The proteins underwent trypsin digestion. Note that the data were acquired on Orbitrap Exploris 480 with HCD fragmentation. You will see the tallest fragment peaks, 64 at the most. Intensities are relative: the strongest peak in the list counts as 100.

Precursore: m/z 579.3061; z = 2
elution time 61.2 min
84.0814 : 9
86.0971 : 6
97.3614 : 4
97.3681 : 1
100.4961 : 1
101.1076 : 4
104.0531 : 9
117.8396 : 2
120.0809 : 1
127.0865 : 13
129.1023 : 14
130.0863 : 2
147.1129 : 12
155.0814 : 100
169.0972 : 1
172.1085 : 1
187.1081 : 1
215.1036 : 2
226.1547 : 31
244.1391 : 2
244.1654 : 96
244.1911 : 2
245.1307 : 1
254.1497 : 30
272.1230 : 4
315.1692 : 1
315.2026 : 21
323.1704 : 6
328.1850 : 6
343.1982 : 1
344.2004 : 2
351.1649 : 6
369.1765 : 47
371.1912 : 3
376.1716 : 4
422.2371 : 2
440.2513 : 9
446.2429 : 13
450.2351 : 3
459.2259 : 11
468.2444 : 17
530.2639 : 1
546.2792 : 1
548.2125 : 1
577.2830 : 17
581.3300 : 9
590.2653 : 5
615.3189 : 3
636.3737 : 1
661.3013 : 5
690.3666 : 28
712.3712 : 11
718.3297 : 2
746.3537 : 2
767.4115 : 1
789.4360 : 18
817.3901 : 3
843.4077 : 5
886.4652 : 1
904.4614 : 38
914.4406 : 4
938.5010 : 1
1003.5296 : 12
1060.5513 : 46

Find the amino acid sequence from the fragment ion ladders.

The 2+ precursor ion, m/z 579.3061, has neutral mass 1156.598 Da.

Starting from water plus a proton (19.018), the y series reads from the C-terminus:
y1 147.1129: +128.0951 = K
y2 244.1654: +97.0525 = P
y3 315.2026: +71.0372 = A
y4 446.2429: +131.0403 = M
y5 577.2830: +131.0401 = M
y6 690.3666: +113.0836 = L/I
y7 789.4360: +99.0694 = V
y8 904.4614: +115.0254 = D
y9 1003.5296: +99.0682 = V
y10 1060.5513: +57.0217 = G
Going from the last y ion to the whole peptide (MH+): 97.05 = P

The b ladder begins at 1.007 (a proton) and is read from the N-terminus:
b2 155.0814: +154.0741 = possibly G + P
b3 254.1497: +99.0683 = V
b4 369.1765: +115.0268 = D
b5 468.2444: +99.0679 = V
b6 581.3300: +113.0856 = L/I
b7 712.3712: +131.0412 = M
b8 843.4077: +131.0365 = M
b9 914.4406: +71.0329 = A
Spacing between the final b ion and MH+ minus water: 225.15 = possibly K + P

PGVDVIMMAPK is the matched peptide, and its calculated mass is 1156.598 Da. The mass differences alone cannot distinguish L from I.

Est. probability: 0.99
Peak identities: 84.0814 -> imm(K-NH3); 86.0971 -> imm(L/I); 101.1076 -> imm(K); 104.0531 -> imm(M); 127.0865 -> a2; 129.1023 -> y1-H2O; 130.0863 -> y1-NH3; 147.1129 -> y1; 155.0814 -> b2; 169.0972 -> int AP; 187.1081 -> int VD-CO; 215.1036 -> int VD; 226.1547 -> a3; 244.1654 -> y2; 245.1307 -> int IM; 254.1497 -> b3; 272.1230 -> int GVD; 315.2026 -> y3; 328.1850 -> int DVI; 344.2004 -> int VIM; 351.1649 -> b4-H2O; 369.1765 -> b4; 371.1912 -> int GVDV; 376.1716 -> int IMM; 440.2513 -> a5; 446.2429 -> y4; 450.2351 -> b5-H2O; 459.2259 -> int DVIM; 468.2444 -> b5; 577.2830 -> y5; 581.3300 -> b6; 690.3666 -> y6; 712.3712 -> b7; 789.4360 -> y7; 843.4077 -> b8; 904.4614 -> y8; 914.4406 -> b9; 1003.5296 -> y9; 1060.5513 -> y10